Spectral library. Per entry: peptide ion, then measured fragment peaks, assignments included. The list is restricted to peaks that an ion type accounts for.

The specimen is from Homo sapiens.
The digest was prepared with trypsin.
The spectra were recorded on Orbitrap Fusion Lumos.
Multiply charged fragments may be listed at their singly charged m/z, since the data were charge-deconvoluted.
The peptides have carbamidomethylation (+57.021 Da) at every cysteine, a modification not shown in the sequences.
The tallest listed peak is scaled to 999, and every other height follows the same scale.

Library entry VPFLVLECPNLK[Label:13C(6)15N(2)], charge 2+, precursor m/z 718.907
1436.800 [604] prec;
1337.738 [656] y11;
1240.685 [470] y10;
1093.616 [613] y9;
980.533 [946] y8;
881.464 [999] y7;
798.477 [42] b7;
768.379 [342] y6;
669.433 [34] b6;
639.338 [211] y5;
570.366 [56] internal-PFLVL;
556.349 [168] b5;
528.354 [79] a5;
479.307 [235] y4;
457.281 [466] b4;
429.286 [195] a4;
358.213 [391] internal-PFL;
344.197 [201] b3;
261.160 [54] internal-FL;
245.128 [225] internal-PF;
233.165 [46] internal-FL-CO;
217.134 [96] internal-PF-CO;
213.160 [51] internal-LV;
212.103 [44] internal-PN;
197.128 [188] b2;
185.165 [74] internal-LV-CO;
169.134 [150] a2;
155.127 [51] y1;
137.117 [36] y1-H2O;
120.081 [150] imm F
Reliability: high